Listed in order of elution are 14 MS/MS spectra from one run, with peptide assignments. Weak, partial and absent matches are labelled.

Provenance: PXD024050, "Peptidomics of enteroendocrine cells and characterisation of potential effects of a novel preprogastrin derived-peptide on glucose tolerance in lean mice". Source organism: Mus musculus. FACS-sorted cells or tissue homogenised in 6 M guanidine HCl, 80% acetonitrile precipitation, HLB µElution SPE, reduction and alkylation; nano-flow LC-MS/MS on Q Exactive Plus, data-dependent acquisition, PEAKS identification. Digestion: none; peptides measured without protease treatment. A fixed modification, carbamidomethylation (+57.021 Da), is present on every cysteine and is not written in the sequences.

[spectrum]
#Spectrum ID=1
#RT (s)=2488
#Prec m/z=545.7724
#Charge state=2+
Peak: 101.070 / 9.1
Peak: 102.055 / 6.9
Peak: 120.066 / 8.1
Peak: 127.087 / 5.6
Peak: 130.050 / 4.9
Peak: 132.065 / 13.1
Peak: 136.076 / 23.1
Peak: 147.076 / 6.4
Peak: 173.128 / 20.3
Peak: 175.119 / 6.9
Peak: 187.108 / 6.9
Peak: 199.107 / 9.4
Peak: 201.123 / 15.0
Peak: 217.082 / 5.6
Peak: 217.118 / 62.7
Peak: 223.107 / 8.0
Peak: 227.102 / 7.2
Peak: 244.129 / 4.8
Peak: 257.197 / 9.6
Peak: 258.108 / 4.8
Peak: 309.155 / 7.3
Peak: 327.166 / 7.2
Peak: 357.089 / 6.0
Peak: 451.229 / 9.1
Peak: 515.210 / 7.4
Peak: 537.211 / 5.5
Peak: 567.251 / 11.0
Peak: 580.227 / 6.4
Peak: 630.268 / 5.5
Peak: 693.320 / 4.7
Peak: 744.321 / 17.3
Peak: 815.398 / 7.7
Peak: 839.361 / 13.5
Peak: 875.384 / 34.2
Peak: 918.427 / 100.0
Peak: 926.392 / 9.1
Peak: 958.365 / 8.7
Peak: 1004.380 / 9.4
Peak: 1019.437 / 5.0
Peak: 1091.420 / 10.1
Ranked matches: {"SLGSVGSSAQPT": "85%", "none of these": "15%"}
PTMs: none
Annotation: imm. Q 101.070 | y1-H2O 102.055 | y1 120.066 | a2 173.128 | y2-H2O 199.107 | b2 201.123 | y2 217.118 | internal GSV 244.129 | b4-H2O 327.166 | y7-NH3 630.268 | y9-H2O 815.398

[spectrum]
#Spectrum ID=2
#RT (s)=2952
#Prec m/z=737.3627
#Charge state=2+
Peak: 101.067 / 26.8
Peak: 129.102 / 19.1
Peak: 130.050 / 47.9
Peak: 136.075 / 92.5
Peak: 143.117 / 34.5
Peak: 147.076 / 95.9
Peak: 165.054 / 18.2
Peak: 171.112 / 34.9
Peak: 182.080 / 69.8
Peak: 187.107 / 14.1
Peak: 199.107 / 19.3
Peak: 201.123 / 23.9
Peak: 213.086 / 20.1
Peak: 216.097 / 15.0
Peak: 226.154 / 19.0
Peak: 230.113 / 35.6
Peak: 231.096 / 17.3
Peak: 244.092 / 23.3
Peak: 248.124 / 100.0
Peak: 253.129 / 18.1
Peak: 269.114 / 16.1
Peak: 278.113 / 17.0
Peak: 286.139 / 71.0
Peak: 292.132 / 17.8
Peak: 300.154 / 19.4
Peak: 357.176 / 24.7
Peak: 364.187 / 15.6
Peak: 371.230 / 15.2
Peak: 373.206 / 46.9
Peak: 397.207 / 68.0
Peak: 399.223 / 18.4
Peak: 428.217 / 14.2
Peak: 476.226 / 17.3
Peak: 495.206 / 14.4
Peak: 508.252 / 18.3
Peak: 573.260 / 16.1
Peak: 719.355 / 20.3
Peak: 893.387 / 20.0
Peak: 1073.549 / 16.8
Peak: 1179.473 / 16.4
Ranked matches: {"AVDLQDQINTQTQ": "90%"}
PTMs: none
Annotation: y1-NH3 130.050 | a2 143.117 | y1 147.076 | b2 171.112 | y2-H2O 230.113 | y2-NH3 231.096 | y2 248.124 | b3 286.139 | internal DLQ 357.176 | a4 371.230 | b4 399.223 | y5-H2O 573.260

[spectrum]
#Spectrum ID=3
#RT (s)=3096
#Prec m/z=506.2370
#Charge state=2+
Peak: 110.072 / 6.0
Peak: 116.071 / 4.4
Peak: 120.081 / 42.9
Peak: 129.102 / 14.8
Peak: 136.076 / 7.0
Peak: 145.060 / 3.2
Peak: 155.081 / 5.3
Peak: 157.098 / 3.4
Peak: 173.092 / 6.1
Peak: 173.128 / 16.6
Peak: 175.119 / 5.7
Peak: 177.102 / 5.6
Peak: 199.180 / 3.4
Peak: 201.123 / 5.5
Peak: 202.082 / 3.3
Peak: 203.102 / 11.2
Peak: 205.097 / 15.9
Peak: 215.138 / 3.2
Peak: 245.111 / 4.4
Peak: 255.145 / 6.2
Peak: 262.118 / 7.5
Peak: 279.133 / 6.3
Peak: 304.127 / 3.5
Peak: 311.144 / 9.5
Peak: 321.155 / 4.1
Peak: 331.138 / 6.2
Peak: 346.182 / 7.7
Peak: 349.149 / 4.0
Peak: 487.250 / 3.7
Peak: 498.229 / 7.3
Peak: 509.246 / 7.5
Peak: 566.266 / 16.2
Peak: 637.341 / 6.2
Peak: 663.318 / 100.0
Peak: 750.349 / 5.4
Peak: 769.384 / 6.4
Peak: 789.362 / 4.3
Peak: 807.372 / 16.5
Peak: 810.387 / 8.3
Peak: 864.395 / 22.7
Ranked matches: {"FGGSPGYGGGR": "99%"}
PTMs: none
Annotation: imm. F 120.081 | imm. Y 136.076 | internal GS 145.060 | internal PG 155.081 | y1 175.119 | a2 177.102 | internal GGS 202.082 | b2 205.097 | b3 262.118 | a4 321.155 | b4-H2O 331.138 | y4 346.182 | b4 349.149 | y5 509.246 | y6 566.266 | y7 663.318 | y8 750.349 | y9-H2O 789.362 | y9 807.372 | y10 864.395

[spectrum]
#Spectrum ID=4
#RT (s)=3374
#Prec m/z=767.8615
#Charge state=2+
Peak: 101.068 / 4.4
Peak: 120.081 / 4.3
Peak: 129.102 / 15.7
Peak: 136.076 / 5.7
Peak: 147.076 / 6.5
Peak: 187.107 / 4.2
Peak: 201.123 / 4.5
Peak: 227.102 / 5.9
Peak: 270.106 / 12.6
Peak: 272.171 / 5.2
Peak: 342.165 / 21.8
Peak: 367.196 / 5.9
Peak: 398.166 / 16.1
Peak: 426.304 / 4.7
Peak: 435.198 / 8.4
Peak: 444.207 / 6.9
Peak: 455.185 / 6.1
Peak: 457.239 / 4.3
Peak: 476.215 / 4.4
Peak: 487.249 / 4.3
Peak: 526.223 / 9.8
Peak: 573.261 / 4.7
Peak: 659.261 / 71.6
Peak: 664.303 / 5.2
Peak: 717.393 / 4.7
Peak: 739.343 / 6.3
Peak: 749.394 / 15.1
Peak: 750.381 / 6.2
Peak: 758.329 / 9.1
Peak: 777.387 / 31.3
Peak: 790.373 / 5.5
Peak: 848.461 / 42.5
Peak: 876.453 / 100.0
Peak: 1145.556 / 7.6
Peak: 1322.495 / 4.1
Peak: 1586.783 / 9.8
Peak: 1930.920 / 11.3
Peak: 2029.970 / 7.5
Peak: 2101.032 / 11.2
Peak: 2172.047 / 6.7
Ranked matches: {"RYDGATIVPGDQGAD": "90%"}
PTMs: none
Annotation: imm. Y 136.076 | internal PGD 270.106 | internal PGDQ 398.166 | b3 435.198 | internal PGDQG 455.185 | internal PGDQGA 526.223 | y7 659.261 | b6 664.303 | a7 749.394 | y8 758.329 | b7 777.387 | a8 848.461 | b8 876.453 | b11 1145.556
Probably co-isolated: KAAVSEQPQTTGGSQATTREPR/3 at m/z 767.40, with y2 272.171 | y15 1586.783 | y18 1930.920 | y20 2101.032 | y21 2172.047

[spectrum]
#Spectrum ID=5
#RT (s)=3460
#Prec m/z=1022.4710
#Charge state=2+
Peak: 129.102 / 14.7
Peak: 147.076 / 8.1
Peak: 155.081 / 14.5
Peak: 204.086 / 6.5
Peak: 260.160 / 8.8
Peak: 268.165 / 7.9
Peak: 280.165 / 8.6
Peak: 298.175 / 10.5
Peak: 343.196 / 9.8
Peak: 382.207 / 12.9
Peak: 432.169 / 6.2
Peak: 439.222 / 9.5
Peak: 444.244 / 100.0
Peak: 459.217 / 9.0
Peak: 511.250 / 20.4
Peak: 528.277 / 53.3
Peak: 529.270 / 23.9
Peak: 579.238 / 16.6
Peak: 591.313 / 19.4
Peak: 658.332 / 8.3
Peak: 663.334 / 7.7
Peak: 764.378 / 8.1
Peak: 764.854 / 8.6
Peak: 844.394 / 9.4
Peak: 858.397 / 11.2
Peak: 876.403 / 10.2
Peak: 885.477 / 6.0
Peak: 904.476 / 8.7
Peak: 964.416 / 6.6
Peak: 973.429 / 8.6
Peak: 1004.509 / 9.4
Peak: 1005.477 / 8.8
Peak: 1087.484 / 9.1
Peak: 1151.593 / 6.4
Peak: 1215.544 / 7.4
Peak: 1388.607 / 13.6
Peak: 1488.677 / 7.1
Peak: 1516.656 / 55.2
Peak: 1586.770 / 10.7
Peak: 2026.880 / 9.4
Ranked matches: {"RLQMEGEGGEATEQPGLNGA": "90%"}
PTMs: none
Annotation: y2 147.076 | internal PGL 268.165 | internal PGLN 382.207 | y6-NH3 511.250 | y6 528.277 | b5 658.332 | b7 844.394 | b10 1087.484 | b13 1388.607 | a14 1488.677 | b14 1516.656

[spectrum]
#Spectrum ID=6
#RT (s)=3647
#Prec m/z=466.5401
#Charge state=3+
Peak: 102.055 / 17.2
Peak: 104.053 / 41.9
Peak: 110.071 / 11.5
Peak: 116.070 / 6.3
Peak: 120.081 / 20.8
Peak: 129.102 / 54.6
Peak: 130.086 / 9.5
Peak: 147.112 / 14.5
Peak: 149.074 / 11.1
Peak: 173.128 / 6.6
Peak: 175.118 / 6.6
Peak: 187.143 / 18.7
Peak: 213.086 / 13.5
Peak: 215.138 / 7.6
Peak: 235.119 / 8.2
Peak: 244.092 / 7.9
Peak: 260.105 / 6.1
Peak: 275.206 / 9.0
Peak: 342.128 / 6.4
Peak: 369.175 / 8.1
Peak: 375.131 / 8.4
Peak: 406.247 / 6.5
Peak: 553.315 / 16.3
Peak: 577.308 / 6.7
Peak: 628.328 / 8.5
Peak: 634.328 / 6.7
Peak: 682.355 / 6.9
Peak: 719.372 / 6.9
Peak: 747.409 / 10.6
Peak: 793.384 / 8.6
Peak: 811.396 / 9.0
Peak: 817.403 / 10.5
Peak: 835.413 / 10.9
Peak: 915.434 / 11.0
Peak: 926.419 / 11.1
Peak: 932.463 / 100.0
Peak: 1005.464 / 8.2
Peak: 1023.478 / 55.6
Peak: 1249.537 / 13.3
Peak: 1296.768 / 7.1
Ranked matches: {"MQDPDEEFMKK": "99%"}
PTMs: none
Annotation: imm. E 102.055 | imm. M 104.053 | imm. F 120.081 | y1-H2O 129.102 | y1-NH3 130.086 | y1 147.112 | internal DP 213.086 | internal QD 244.092 | b2 260.105 | y2 275.206 | internal PDE 342.128 | b3 375.131 | y3 406.247 | y4 553.315 | y5 682.355 | y6-H2O 793.384 | y6 811.396 | y7 926.419 | y8-H2O 1005.464 | y8 1023.478 | y10-NH3 1249.537

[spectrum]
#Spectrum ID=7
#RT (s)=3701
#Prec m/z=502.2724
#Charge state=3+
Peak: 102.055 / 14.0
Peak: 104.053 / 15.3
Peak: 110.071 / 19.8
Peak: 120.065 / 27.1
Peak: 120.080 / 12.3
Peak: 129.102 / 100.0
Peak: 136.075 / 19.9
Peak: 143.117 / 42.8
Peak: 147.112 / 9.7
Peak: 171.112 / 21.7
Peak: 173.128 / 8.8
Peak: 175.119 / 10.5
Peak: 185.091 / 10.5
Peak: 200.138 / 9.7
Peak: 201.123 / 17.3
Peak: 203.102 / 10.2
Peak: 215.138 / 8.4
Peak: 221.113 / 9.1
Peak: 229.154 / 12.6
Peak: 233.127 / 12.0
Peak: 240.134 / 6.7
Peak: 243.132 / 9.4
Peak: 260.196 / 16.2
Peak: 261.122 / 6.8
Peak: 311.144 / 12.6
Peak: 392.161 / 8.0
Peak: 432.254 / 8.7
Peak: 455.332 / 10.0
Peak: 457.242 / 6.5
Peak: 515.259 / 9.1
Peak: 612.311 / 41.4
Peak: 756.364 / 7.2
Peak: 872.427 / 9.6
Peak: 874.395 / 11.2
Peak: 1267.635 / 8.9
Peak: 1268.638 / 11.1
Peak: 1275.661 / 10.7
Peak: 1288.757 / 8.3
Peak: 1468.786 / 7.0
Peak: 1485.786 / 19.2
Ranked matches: {"AVVKLEGDNKMVTT": "60%", "none of these": "40%"}
Annotation: y1-H2O 102.055 | imm. M 104.053 | y1 120.065 | a2 143.117 | b2 171.112 | y2-H2O 203.102 | y2 221.113

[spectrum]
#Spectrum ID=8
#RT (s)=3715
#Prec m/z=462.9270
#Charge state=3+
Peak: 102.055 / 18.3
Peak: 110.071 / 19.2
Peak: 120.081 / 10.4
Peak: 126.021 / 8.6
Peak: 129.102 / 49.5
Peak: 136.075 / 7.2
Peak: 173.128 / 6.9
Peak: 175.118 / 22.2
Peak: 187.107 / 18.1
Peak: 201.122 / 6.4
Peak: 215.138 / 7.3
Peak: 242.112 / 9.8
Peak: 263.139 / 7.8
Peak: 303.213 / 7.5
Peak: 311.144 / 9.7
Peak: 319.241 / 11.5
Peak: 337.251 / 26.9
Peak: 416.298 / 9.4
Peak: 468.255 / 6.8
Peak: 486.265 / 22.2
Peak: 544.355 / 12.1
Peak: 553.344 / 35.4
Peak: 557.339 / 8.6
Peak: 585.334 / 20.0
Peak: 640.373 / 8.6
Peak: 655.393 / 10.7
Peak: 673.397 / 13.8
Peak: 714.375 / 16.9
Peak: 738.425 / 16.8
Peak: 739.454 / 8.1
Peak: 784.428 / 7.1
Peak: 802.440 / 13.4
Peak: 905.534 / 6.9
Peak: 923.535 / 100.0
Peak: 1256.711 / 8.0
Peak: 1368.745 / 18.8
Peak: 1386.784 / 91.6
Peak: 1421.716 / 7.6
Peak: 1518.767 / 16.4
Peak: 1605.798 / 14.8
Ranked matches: {"RELSVEEQIKR": "99%"}
PTMs: none
Annotation: imm. E 102.055 | y1 175.118 | y2 303.213 | y3 416.298 | b4-H2O 468.255 | b4 486.265 | y4 544.355 | a5 557.339 | b5 585.334 | y5-H2O 655.393 | y5 673.397 | b6 714.375 | y6-H2O 784.428 | y6 802.440

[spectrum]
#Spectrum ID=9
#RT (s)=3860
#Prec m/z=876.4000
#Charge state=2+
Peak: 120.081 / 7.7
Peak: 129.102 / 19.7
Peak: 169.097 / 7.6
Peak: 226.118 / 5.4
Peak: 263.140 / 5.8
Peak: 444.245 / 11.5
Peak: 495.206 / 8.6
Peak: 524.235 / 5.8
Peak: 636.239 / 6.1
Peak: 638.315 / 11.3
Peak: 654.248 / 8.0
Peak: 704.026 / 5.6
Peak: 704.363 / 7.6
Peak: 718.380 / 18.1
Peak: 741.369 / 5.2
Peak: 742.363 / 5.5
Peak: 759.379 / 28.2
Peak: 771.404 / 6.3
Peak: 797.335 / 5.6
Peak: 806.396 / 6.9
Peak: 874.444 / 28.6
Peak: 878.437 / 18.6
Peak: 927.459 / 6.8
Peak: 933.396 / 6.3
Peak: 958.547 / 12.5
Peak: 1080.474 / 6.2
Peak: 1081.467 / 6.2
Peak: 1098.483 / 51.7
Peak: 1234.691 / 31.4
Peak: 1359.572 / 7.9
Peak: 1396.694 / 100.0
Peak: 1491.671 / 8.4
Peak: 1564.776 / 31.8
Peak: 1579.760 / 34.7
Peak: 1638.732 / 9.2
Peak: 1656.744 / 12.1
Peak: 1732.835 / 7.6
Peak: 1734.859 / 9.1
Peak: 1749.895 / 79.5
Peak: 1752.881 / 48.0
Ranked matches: {"IMGLEQSPLEEDM[+15.9949]PF": "90%"}
PTMs: oxidation on M13
Annotation: imm. F 120.081 | y2 263.140 | y5-H2O 636.239 | y5 654.248 | b7-H2O 741.369 | b7-NH3 742.363 | b7 759.379 | y9 1080.474 | y14 1638.732

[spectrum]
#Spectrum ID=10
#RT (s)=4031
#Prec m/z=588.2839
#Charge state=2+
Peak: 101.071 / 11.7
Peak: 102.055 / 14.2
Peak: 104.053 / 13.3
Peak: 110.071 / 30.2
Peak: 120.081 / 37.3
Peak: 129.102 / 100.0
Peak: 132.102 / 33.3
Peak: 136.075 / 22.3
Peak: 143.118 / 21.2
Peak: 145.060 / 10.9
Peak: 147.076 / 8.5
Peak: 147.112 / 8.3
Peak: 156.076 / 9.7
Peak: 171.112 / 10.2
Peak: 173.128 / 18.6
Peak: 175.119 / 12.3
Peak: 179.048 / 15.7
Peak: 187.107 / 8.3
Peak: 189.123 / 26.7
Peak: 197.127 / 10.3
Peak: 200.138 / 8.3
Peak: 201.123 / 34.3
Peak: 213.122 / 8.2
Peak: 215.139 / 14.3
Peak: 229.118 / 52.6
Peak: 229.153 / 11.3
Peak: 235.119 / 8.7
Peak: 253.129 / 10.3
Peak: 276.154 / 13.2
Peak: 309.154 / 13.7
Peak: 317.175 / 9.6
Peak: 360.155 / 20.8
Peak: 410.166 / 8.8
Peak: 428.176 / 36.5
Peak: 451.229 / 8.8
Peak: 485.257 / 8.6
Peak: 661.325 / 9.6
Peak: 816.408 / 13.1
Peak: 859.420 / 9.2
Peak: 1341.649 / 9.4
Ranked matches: {"VEMPGSADISGL": "90%"}
PTMs: none
Annotation: imm. E 102.055 | imm. M 104.053 | y1 132.102 | y2-H2O 171.112 | y2 189.123 | a2 201.123 | b2 229.118 | y3 276.154 | b3 360.155 | internal PGSAD 428.176 | y9 816.408

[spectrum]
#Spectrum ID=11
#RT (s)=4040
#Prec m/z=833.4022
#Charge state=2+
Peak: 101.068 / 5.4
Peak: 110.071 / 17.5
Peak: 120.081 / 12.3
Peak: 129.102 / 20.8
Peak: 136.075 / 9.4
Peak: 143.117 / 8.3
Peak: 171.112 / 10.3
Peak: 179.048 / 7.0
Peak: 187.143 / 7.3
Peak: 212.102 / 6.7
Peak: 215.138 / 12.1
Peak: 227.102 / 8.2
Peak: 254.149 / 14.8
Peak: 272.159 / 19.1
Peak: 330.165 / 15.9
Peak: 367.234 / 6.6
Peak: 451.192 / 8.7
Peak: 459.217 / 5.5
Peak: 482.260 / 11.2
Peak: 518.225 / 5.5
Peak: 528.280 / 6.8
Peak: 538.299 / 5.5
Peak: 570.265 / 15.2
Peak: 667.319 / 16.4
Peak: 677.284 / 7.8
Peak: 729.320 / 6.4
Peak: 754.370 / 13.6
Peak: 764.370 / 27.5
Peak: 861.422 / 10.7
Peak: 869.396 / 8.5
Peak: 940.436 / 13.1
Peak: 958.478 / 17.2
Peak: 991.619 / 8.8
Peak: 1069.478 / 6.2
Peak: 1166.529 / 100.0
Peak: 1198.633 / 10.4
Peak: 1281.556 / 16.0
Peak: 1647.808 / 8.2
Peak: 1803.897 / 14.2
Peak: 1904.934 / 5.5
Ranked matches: {"GLTLDPEADSEYLSR": "99%"}
PTMs: none
Annotation: imm. Y 136.075 | a2 143.117 | b2 171.112 | internal LT-CO 187.143 | internal LT 215.138 | internal PE 227.102 | b3-H2O 254.149 | b3 272.159 | internal TLD 330.165 | b4-H2O 367.234 | b5-H2O 482.260 | y4 538.299 | y6 754.370 | y7 869.396 | y8 940.436 | y9 1069.478 | y10 1166.529 | y11 1281.556

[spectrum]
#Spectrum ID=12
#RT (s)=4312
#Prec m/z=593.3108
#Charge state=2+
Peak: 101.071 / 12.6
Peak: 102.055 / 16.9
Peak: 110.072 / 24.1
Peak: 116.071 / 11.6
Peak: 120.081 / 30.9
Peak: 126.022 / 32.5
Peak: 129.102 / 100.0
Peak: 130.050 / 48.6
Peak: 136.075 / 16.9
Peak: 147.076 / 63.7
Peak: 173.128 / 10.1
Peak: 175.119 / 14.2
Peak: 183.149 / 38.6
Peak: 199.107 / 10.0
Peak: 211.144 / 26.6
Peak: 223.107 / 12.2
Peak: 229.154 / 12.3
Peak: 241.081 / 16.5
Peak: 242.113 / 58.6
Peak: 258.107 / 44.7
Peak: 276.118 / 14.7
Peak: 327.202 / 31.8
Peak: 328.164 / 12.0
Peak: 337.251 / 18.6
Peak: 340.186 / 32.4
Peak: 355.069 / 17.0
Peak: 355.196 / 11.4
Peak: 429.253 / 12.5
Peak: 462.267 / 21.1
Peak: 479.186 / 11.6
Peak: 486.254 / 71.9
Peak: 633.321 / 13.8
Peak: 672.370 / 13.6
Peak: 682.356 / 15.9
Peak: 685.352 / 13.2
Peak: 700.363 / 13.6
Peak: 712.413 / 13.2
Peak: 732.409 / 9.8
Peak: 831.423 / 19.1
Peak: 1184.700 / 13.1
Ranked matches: {"SGPLPTFPLEQ": "98%"}
PTMs: none
Annotation: imm. Q 101.071 | imm. E 102.055 | imm. F 120.081 | y1-NH3 130.050 | y1 147.076 | internal PL-CO 183.149 | internal PT 199.107 | internal PL 211.144 | b3 242.113 | y2-H2O 258.107 | y2 276.118 | a4 327.202 | internal PLE 340.186 | b4 355.196 | y4 486.254 | y5 633.321 | a7 672.370 | b7-H2O 682.356 | internal PTFPLE 685.352 | b7 700.363 | y7 831.423

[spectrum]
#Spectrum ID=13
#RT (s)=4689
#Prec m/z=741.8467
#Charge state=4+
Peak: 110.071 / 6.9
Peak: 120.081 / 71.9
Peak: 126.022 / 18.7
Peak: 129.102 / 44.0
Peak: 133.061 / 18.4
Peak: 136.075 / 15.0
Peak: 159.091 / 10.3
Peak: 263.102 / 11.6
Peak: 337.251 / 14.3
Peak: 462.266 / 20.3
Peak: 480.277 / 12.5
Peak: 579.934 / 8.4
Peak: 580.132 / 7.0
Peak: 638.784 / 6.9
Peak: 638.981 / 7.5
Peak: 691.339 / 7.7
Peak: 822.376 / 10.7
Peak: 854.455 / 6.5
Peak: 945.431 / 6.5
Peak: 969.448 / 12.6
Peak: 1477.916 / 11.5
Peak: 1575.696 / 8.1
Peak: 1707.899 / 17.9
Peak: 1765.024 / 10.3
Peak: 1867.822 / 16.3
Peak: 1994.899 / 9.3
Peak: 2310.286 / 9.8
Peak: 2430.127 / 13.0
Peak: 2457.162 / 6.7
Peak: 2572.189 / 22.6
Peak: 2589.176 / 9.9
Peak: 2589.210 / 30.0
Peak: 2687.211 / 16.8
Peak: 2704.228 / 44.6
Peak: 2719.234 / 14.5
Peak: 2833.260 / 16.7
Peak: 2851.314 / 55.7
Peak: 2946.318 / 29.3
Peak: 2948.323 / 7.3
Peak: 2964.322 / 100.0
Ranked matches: {"[+42.0106]-AFDGTWKVDRNENYEKFMEKMGIN": "90%"}
PTMs: acetylation on the N-terminus
Annotation: imm. F 120.081 | y1 133.061 | imm. Y 136.075 | imm. W 159.091 | internal FD 263.102 | y6 691.339 | y7 822.376 | y8 969.448 | b13 1575.696 | b15 1867.822 | y21-NH3 2572.189 | y21 2589.210 | y22-NH3 2687.211 | y22 2704.228 | b22 2719.234 | y23-H2O 2833.260 | y23 2851.314

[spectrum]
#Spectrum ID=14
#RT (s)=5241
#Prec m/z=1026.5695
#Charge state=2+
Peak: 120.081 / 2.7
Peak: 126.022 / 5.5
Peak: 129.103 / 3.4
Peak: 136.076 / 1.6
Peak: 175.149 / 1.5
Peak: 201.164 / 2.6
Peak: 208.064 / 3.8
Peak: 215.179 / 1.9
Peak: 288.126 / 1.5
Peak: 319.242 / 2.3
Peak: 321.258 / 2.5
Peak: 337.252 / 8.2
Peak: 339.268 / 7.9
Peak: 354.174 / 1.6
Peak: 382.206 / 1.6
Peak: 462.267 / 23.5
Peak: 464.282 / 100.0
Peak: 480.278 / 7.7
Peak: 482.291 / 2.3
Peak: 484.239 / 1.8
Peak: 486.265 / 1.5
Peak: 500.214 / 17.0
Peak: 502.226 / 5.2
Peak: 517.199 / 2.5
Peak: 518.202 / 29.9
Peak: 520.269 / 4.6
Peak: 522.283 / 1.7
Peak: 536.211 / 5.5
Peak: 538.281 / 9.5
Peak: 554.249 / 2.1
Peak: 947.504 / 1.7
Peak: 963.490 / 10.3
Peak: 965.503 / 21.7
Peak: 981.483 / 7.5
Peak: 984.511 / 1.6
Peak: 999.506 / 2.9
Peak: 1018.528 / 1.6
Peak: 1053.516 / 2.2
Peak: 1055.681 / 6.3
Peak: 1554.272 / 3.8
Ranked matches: none found